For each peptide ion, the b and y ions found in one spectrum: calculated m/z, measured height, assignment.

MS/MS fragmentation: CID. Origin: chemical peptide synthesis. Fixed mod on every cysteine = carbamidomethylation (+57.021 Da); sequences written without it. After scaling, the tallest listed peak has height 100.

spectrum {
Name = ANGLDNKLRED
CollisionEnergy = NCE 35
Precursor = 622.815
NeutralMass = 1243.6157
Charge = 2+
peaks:
- 186.087,3 = b2
- 243.109,6 = b3
- 263.087,2 = y2
- 356.193,3 = b4
- 387.709,5 = y6++
- 419.188,33 = y3
- 445.222,8 = y7++
- 471.220,9 = b5
- 491.775,30 = b9++
- 501.764,11 = y8++
- 530.275,71 = y9++
- 532.273,36 = y4
- 556.296,100 = b10++
- 585.263,8 = b6
- 587.297,35 = y10++
- 660.367,14 = y5
- 713.358,5 = b7
- 774.410,50 = y6
- 826.442,15 = b8
- 889.437,42 = y7
- 982.543,5 = b9
- 1002.521,5 = y8
- 1059.543,12 = y9
- 1173.586,2 = y10
}

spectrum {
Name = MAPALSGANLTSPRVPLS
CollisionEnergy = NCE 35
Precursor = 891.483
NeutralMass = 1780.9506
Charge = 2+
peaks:
- 316.187,7 = y3
- 371.175,2 = b4
- 415.255,2 = y4
- 484.259,5 = b5
- 571.356,5 = y5
- 628.312,2 = b7
- 668.409,100 = y6
- 699.349,6 = b8
- 706.399,2 = y14++
- 733.893,5 = b15++
- 755.441,54 = y7
- 782.419,5 = b16++
- 790.444,82 = y16++
- 813.392,4 = b9
- 838.961,13 = b17++
- 856.489,26 = y8
- 926.476,13 = b10
- 969.573,10 = y9
- 1027.524,25 = b11
- 1083.616,16 = y10
- 1114.556,40 = b12
- 1154.653,7 = y11
- 1211.674,21 = y12
- 1298.706,23 = y13
- 1367.710,4 = b14
- 1411.790,4 = y14
- 1466.778,23 = b15
- 1579.880,2 = y16
}

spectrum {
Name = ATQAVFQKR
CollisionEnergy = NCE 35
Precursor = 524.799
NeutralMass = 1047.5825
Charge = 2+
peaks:
- 173.092,2 = b2
- 175.119,16 = y1
- 301.151,14 = b3
- 303.214,14 = y2
- 372.188,37 = b4
- 374.727,9 = y6++
- 431.272,40 = y3
- 438.756,53 = y7++
- 471.256,16 = b5
- 489.280,47 = y8++
- 578.341,100 = y4
- 618.325,5 = b6
- 677.409,58 = y5
- 746.383,5 = b7
- 748.446,63 = y6
- 874.478,5 = b8
- 876.505,16 = y7
}